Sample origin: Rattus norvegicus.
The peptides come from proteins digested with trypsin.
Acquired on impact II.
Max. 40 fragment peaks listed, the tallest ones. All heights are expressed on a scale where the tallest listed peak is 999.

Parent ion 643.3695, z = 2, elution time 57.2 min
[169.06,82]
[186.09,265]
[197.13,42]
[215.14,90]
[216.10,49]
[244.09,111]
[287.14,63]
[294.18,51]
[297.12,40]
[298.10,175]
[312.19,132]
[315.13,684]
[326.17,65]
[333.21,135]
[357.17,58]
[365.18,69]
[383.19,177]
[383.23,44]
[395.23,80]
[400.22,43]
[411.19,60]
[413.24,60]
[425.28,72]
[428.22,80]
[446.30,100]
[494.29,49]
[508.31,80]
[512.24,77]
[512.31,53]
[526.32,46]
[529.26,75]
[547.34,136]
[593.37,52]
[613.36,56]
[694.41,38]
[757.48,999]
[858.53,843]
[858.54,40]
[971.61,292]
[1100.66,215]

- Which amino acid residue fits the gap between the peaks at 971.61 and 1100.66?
  That is a gap of 129.05, so it matches glutamate (E) (residue mass 129.04).

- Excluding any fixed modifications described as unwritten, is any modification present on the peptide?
  None to report.

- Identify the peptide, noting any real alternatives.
  1. ANEITPITISVK, probability 0.99

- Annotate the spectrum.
  b2-NH3 169.06, b2 186.09, internal IT 215.14, internal NE-CO 216.10, internal NE 244.09, a3 287.14, internal ITP-H2O 294.18, b3-H2O 297.12, b3-NH3 298.10, internal ITP 312.19, b3 315.13, y3 333.21, a4 400.22, b4-NH3 411.19, internal TPIT 413.24, internal ITPI 425.28, b4 428.22, y4 446.30, b5-NH3 512.24, internal PITIS 512.31, b5 529.26, y5 547.34, y7 757.48, y8 858.53, y9 971.61, y10 1100.66

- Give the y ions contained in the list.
  y3, y4, y5, y7, y8, y9 and y10.

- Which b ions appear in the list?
  b2, b3, b4 and b5.

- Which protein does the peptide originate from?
  Acetyl-CoA acetyltransferase, mitochondrial (Acat1, P17764), residues 229 to 240.